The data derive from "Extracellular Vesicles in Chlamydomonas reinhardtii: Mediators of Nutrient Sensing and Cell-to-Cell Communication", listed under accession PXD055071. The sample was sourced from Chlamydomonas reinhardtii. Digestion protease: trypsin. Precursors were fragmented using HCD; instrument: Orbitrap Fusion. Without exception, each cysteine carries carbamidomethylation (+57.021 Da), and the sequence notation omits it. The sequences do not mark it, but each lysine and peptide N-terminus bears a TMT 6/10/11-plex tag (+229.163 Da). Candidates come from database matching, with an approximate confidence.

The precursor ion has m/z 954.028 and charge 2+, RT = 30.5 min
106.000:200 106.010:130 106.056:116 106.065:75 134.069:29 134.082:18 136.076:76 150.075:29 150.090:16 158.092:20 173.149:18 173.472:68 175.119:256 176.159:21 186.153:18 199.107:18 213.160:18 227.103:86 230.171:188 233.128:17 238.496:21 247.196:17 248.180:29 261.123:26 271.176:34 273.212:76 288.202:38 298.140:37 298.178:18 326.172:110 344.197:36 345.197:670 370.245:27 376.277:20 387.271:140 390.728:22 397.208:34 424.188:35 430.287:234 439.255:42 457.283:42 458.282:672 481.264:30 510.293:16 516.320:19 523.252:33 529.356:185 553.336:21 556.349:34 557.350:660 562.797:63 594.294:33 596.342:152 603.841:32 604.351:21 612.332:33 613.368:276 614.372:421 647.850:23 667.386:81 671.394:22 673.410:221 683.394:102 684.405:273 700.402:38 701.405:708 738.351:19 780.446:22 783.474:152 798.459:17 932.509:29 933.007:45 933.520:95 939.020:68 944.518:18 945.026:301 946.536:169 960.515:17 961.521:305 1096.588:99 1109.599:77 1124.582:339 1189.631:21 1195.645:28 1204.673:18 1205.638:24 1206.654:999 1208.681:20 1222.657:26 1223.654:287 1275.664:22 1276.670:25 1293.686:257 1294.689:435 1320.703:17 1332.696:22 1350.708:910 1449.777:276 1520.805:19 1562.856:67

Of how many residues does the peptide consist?
Residues: 15.

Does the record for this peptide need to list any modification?
No reportable modification.

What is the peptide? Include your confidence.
{"DLVGSPYYVAPEVLR": "99%"}

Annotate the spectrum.
1206.654 (y10); 1350.708 (y12); 701.405 (b5); 458.282 (b2); 345.197 (b1); 557.350 (b3); 1294.689 (b10); 614.372 (b4); 1124.582 (b8); 961.521 (b7); 945.026 (precursor-H2O 2+); 1223.654 (b9); 613.368 (y5); 1449.777 (y13); 684.405 (y6); 1293.686 (y11); 175.119 (y1); 430.287 (a2); 673.410 (a5); 230.171 (tag ion); 529.356 (a3); 946.536 (y8); 783.474 (y7); 596.342 (y5-NH3); 387.271 (y3); 326.172 (internal PEV); 683.394 (b5-H2O); 1096.588 (a8); 933.520 (a7); 227.103 (internal PE); 1109.599 (y9); 136.076 (Imm-Y); 1562.856 (y14); 439.255 (internal PEVL); 288.202 (y2); 298.140 (internal APE); 424.188 (internal PYY); 271.176 (y2-NH3); 397.208 (internal VAPE); 523.252 (internal PYYV); 594.294 (internal PYYVA); 370.245 (y3-NH3); 261.123 (internal PY); 1276.670 (b10-H2O); 1205.638 (b9-H2O); 1332.696 (y12-H2O); 1275.664 (y11-H2O); 780.446 (b6-H2O); 1189.631 (y10-NH3); 158.092 (y1-NH3); 516.320 (y4); 213.160 (internal LV); 199.107 (internal PE-CO); 798.459 (b6); 233.128 (internal PY-CO)

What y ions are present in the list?
y1, y2, y3, y4, y5, y6, y7, y8, y9, y10, y11, y12, y13 and y14.

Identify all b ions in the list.
b1, b2, b3, b4, b5, b6, b7, b8, b9 and b10.

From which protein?
Calcium-dependent protein kinase (CrCDPK1, A8IHF4), residues 187 to 201.